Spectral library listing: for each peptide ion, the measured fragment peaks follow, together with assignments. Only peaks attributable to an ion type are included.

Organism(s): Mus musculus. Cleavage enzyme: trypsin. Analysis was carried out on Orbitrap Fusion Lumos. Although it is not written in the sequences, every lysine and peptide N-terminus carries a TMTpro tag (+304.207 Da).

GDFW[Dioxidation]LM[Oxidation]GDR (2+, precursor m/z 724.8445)
158.0918/16 (y1-NH3+)
175.1182/100 (y1+)
273.1187/13 (y2-NH3+)
290.1451/8 (y2+)
305.2133/13 (cleaved tag)
330.1408/11 (y3-NH3+)
347.1665/21 (y3+)
413.1776/17 (y6++)
430.2041/16 (y4-CH4SO+)
477.2623/40 (b2+)
543.2877/10 (y5-CH4SO+)
596.3353/9 (a3+)
624.3304/15 (b3+)
808.3253/11 (y6-NH3+)
814.4036/39 (a4+)
842.3989/49 (b4+)
908.4239/80 (y7-CH4SO+)
927.4872/20 (a5+)
955.4839/20 (b5+)
972.4256/10 (y7+)
1023.4488/7 (y8-CH4SO+)
Certainty: 0.90

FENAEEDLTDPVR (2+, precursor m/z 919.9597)
169.1334/3 (int. PV-CO)
175.1188/16 (y1+)
197.1283/3 (int. PV)
257.1603/2 (y2-NH3+)
305.2141/4 (cleaved tag)
353.2296/4 (y3-H2O+)
354.2137/8 (y3-NH3+)
371.2401/100 (y3+)
424.2877/4 (a1+)
452.2821/7 (b1+)
469.2403/2 (y4-NH3+)
486.2666/1 (y4+)
553.3278/1 (a2+)
581.3248/5 (b2+)
695.3676/4 (b3+)
700.3975/17 (y6+)
738.4105/1 (a4+)
766.4048/4 (b4+)
798.3972/1 (y7-NH3+)
815.4242/3 (y7+)
895.4451/4 (b5+)
944.4668/3 (y8+)
1024.4879/3 (b6+)
1073.5067/1 (y9+)
1139.5148/10 (b7+)
1144.5494/2 (y10+)
1241.5629/1 (y11-NH3+)
1252.5995/2 (b8+)
1258.5878/4 (y11+)
1387.6268/3 (y12+)
1451.6569/2 (b10-NH3+)
1468.6709/11 (b10+)
Certainty: 0.99

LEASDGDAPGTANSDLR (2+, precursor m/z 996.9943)
175.1186/18 (y1+)
256.1287/3 (int. PGT)
271.1754/5 (y2-NH3+)
288.2024/96 (y2+)
305.2138/11 (cleaved tag)
327.1652/4 (int. APGT)
386.2020/3 (y3-NH3+)
390.3034/12 (a1+)
403.2287/2 (y3+)
418.2979/24 (b1+)
490.2634/3 (y4+)
519.3445/5 (a2+)
547.3403/23 (b2+)
587.2822/3 (y12++)
618.3766/9 (b3+)
675.3412/5 (y6+)
705.4082/5 (b4+)
820.4354/21 (b5+)
833.4115/3 (y8+)
912.4547/3 (y9-H2O+)
913.4345/5 (y9-NH3+)
930.4631/18 (y9+)
974.4750/4 (b7-H2O+)
983.4871/9 (y10-H2O+)
992.4825/36 (b7+)
1001.4985/100 (y10+)
1063.5184/18 (b8+)
1156.5232/4 (y12-NH3+)
1173.5463/52 (y12+)
1288.5721/3 (y13+)
1375.6042/5 (y14+)
1446.6433/12 (y15+)
1557.6771/4 (y16-H2O+)
1575.6824/8 (y16+)
1705.7720/3 (b15+)
1818.8571/4 (b16+)
Certainty: 0.99